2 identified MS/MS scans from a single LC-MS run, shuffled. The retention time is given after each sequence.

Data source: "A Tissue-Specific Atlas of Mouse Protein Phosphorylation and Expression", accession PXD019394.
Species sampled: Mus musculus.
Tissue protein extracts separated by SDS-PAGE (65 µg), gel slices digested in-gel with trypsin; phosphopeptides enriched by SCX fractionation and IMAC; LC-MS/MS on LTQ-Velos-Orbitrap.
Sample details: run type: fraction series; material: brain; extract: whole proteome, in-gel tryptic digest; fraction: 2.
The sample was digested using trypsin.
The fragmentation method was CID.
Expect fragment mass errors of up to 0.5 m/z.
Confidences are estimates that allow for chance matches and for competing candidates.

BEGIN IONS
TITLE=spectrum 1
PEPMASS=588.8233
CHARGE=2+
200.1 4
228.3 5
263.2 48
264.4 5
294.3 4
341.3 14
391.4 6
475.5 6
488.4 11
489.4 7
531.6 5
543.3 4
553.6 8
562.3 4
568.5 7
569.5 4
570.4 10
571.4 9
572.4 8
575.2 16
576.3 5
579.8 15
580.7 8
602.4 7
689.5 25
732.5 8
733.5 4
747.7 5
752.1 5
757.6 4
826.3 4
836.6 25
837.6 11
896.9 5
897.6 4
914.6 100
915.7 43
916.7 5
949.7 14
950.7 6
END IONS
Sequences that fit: {"NLLFNPSKPF": "99%"}
Fragment ions: y2 +PF 263.2, y3 +K 391.4, y6 +NPS 689.5, y7 +F 836.6, y8 +L 949.7, y8(2+) 475.5, b2 +NL 228.3, b3 +L 341.3, b4 +F 488.4, b5 +N 602.4, b8 +PSK 914.6, b8-17 897.6, parent-18(2+) 579.8, y7 iso1 837.6, b8 iso1 915.7, y8 iso1 950.7
RT (min): 64.6

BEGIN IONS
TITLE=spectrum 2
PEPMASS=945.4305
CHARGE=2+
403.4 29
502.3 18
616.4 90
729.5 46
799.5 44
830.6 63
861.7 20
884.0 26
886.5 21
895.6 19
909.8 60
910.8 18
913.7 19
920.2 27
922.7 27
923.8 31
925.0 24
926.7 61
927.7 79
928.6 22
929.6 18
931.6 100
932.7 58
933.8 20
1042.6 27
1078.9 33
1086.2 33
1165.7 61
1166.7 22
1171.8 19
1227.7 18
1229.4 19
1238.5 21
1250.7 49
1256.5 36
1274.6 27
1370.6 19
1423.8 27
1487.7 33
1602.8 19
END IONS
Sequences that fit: {"YEC(+71.04)EESFTTLNVDIR": "90%"}
Fragment ions: y3 +DIR 403.4, y4 +V 502.3, y5 +N 616.4, y6 +L 729.5, y7 +T 830.6, y8 +T 931.6, y10 +SF 1165.7, y12 +EE 1423.8, y13(2+) +C(+71.04) 799.5, b10 1274.6, b12 +NV 1487.7, b13 +D 1602.8, y8-18 913.7, b8-18 1042.6, b11-18 1370.6, y8 iso1 932.7, y10 iso1 1166.7
RT (min): 60.0